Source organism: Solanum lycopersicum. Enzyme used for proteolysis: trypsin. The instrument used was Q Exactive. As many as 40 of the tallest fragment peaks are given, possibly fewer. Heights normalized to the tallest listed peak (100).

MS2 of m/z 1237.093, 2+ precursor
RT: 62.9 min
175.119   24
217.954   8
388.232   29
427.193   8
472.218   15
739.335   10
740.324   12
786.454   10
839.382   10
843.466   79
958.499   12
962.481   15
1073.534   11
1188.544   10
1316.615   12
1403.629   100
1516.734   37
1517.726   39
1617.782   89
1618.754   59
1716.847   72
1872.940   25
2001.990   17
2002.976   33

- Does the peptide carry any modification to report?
  No, none.

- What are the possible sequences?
  GNSNVEGVVTLSQDDDGPTTVNVR [secure]

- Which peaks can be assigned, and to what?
  175.119 y1
388.232 y3
472.218 b5
739.335 b8-H2O
740.324 b8-NH3
786.454 y7
843.466 y8
958.499 y9
1073.534 y10
1188.544 y11
1316.615 y12
1516.734 y14
1517.726 y14 13C
1617.782 y15
1716.847 y16
1872.940 y18
2001.990 y19

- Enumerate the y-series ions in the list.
  y1, y3, y7, y8, y9, y10, y11, y12, y14, y15, y16, y18 and y19.

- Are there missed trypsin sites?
  Count: 0.